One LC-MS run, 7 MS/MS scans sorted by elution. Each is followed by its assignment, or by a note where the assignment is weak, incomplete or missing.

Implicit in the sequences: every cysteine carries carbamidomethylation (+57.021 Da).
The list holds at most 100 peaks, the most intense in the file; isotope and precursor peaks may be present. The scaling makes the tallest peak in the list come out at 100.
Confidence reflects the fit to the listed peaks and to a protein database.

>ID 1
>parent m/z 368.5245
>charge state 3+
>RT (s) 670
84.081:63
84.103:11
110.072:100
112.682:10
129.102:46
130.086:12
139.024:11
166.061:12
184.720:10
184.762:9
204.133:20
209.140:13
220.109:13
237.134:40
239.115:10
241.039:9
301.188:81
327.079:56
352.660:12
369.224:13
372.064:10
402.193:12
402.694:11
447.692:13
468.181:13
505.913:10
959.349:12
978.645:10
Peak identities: y2 +GK at 204.133, y3 +P at 301.188, b2 +VH at 237.134, b7(2+) at 402.193, y1-H2O at 129.102, y1-NH3 at 130.086, a2 at 209.140, int(HT) at 239.115, int(HTND) at 468.181, immonium K-NH3 at 84.081, immonium H at 110.072, b7(2+)+i at 402.694
Proposed peptide: VHVHTNDPGK
How sure: probable
Precursor mass error: -0.3 ppm; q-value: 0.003; Stretches of unproven order: V1-H2, V3-D7, G9-K10

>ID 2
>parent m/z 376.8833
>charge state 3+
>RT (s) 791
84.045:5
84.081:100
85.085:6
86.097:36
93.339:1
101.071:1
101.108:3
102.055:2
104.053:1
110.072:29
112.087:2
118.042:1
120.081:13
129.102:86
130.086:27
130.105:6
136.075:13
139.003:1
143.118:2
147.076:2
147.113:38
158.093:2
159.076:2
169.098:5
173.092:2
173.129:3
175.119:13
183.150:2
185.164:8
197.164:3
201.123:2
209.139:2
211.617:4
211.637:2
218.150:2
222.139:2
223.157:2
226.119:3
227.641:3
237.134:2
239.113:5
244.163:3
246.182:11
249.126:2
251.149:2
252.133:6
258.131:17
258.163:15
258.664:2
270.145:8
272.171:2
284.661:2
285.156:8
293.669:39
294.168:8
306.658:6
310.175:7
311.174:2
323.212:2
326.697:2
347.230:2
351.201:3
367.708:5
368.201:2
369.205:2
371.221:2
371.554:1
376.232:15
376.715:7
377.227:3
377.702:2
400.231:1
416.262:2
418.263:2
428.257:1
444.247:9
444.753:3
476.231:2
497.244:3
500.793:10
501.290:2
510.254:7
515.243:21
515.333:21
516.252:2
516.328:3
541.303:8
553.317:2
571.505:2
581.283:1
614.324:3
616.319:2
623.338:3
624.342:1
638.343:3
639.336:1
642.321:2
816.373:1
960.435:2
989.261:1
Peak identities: y1 +K at 147.113, y2 +V at 246.182, y3 +T at 347.230, y4 +A at 418.263, y5(2+) +P at 258.163, b3 +RKD at 400.231, b4(2+) +D at 258.131, b5 +V at 614.324, y1-H2O at 129.102, y1-NH3 at 130.086, y4-NH3(2+) at 201.123, b4-H2O at 497.244, b4-H2O(2+) at 249.126, immonium K-NH3 at 84.081, immonium K at 101.108, immonium R-NH3 at 112.087, immonium K-NH3+i at 85.085, y1-H2O+i at 130.105, y5(2+)+i at 258.664
Proposed peptide: RKDDVPATVK
How sure: probable
Precursor mass error: -1.6 ppm; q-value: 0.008; Stretches of unproven order: R1-D3

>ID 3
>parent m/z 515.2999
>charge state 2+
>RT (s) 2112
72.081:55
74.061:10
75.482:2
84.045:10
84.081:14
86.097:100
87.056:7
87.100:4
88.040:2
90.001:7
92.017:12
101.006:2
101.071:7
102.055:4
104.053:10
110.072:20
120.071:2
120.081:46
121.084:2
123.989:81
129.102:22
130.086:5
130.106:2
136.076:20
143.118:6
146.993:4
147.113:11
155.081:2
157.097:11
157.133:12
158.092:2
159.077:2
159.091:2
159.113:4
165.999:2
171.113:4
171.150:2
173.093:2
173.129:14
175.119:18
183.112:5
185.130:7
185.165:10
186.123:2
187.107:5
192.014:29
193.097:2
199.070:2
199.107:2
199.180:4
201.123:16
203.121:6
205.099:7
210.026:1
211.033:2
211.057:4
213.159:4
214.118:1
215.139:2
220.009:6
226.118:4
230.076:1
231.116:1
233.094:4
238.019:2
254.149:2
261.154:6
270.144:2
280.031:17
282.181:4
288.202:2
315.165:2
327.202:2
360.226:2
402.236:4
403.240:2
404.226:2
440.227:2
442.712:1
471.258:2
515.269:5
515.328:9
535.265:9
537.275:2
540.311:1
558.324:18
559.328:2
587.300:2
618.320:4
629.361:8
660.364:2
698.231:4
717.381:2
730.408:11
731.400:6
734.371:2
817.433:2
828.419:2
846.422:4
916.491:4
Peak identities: y1 +K at 147.113, y2 +N at 261.154, y3 +V at 360.226, y5 +PT at 558.324, y6 +A at 629.361, y7 +T at 730.408, b2 +LS at 201.123, y1-H2O at 129.102, y1-NH3 at 130.086, y5-H2O at 540.311, b2-H2O at 183.112, b3-H2O at 282.181, a2 at 173.129, int(TAP) at 270.144, int(TVN) at 315.165, immonium V at 72.081, immonium T at 74.061, immonium K-NH3 at 84.081, immonium L/I at 86.097, immonium N at 87.056, immonium L/I+i at 87.100, y1-H2O+i at 130.106, y5+i at 559.328
Proposed peptide: LSVTAPTVNK
How sure: probable
Precursor mass error: -1.3 ppm; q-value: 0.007; Stretches of unproven order: L1-S2, P6-T7

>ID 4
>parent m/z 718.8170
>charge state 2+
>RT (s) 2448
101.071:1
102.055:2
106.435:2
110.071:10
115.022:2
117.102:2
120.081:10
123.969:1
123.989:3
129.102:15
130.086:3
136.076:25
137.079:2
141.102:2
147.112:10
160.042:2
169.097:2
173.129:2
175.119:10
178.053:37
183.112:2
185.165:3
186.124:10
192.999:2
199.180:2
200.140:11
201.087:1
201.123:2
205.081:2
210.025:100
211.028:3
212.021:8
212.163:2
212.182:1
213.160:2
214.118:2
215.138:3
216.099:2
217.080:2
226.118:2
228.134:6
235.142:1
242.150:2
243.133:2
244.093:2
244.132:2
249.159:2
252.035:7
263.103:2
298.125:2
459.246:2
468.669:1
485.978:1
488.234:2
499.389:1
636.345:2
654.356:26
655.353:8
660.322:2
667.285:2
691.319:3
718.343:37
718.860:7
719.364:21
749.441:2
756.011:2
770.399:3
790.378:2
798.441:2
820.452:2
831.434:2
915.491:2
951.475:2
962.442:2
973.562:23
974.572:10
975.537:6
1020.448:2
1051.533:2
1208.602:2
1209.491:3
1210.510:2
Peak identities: y1 +R at 175.119, y5 at 691.319, y6 +V at 790.378, y8 +GD at 962.442, y10 +SC at 1209.491, b2 +NI at 228.134, a2 at 200.140, immonium E at 102.055
Proposed peptide: NISCGDVENCIR
How sure: uncertain

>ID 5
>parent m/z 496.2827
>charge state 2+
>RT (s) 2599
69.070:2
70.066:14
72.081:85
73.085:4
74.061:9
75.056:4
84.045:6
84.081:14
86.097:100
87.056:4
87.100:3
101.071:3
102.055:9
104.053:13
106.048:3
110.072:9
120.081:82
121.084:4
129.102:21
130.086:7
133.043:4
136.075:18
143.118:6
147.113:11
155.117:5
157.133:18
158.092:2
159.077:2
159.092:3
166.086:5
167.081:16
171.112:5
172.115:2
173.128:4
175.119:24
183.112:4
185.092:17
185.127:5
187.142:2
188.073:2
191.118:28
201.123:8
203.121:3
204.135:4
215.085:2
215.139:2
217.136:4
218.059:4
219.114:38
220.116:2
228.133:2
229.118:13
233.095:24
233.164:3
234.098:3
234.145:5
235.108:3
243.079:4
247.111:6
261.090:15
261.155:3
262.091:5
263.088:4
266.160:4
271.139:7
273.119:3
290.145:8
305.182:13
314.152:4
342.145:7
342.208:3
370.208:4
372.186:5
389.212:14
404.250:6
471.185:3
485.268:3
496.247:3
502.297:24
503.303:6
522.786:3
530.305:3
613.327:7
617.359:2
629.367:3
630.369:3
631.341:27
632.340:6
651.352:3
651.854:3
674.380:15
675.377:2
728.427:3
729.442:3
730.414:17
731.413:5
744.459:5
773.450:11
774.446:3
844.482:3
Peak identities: y1 +K at 147.113, y2 +G at 204.135, y3 +T at 305.182, y4 +V at 404.250, y6 +NV at 617.359, y7 +G at 674.380, y8 +V at 773.450, y9 +A at 844.482, b2 +FA at 219.114, y1-H2O at 129.102, y1-NH3 at 130.086, a2 at 191.118, int(AVG) at 228.133, int(VGN) at 271.139, int(VGNV) at 370.208, immonium V at 72.081, immonium T at 74.061, immonium K-NH3 at 84.081, immonium N at 87.056, immonium F at 120.081, immonium V+i at 73.085, immonium F+i at 121.084, b2+i at 220.116, y8+i at 774.446
Proposed peptide: FAVGNVVTGK
How sure: secure
Precursor mass error: +1.0 ppm; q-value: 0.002; Stretches of unproven order: N5-V6

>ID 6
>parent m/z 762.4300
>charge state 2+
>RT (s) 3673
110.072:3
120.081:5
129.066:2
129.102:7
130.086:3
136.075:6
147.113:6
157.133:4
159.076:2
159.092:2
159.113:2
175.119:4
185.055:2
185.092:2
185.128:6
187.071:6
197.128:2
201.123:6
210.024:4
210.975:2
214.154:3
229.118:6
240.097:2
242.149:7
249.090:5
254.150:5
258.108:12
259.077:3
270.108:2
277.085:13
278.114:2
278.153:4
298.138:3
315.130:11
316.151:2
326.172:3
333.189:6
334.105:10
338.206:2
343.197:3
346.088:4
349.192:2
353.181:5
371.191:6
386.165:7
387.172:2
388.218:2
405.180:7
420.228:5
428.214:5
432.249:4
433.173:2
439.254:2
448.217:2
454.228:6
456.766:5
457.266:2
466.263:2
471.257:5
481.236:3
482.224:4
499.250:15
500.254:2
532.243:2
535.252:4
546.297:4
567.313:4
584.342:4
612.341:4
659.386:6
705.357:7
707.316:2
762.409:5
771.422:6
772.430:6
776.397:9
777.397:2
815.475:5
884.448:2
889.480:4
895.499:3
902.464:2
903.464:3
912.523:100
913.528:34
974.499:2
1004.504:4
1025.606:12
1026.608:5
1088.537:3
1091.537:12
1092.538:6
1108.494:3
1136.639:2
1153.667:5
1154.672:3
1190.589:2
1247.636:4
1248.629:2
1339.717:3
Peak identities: y1 +R at 175.119, y8 at 912.523, y8(2+) at 456.766, y9 +L at 1025.606, y10 +Q at 1153.667, b2 +AI at 185.128, b3 +G at 242.149, b4 +E at 371.191, b5 +Q at 499.250, y8-NH3 at 895.499, y10-NH3 at 1136.639, b4-H2O at 353.181, b5-H2O at 481.236, b5-NH3 at 482.224, a2 at 157.133, a3 at 214.154, a4 at 343.197, a5 at 471.257, int(GEQ) at 315.130, int(IGEQ) at 428.214, y8(2+)+i at 457.266, b5+i at 500.254, y8+i at 913.528, y9+i at 1026.608, y10+i at 1154.672
Proposed peptide: AIGEQLLNLSVPNR
How sure: probable
Precursor mass error: -0.8 ppm; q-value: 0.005; Stretches of unproven order: A1-I2, L7-N13
Likely co-fragmented peptide: M(ox)EGVSDIAGIDAAMK (2+), giving y1 at 147.113, b2 at 277.085, y2 at 278.153, b3 at 334.105, y3 at 349.192, y4 at 420.228, b4 at 433.173, y5 at 535.252, y7 at 705.357, y8 at 776.397, y9 at 889.480, y10 at 1004.504, y11 at 1091.537

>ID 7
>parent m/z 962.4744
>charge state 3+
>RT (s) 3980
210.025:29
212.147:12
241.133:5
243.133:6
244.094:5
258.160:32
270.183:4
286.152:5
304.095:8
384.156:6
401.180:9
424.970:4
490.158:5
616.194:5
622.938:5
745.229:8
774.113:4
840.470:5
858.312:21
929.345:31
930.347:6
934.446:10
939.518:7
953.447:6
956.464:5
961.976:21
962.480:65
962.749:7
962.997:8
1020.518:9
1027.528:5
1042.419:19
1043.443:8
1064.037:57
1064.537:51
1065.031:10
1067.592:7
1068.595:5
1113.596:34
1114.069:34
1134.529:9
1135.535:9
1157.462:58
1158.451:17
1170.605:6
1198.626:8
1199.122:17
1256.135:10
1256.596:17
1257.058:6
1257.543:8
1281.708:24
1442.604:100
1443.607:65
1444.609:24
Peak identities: y18(2+) at 1020.518, y19(2+) +S at 1064.037, y22(2+) +GLV at 1198.626, y23(2+) +D at 1256.135, b3 +MGD at 304.095, b5 +AD at 490.158, b24(2+) at 1257.058, p-H2O(3+) at 956.464, y19(2+)+i at 1064.537, y19(2+)+2i at 1065.031, y22(2+)+i at 1199.122
Proposed peptide: MGDADGLVSGACHSTANTLRPCLQILK
How sure: probable
Precursor mass error: +0.7 ppm; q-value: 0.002; Stretches of unproven order: M1-D3, G6-V8, G10-Q24, I25-K27

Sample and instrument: Proteolysis was carried out with trypsin. The data come from Q Exactive HF.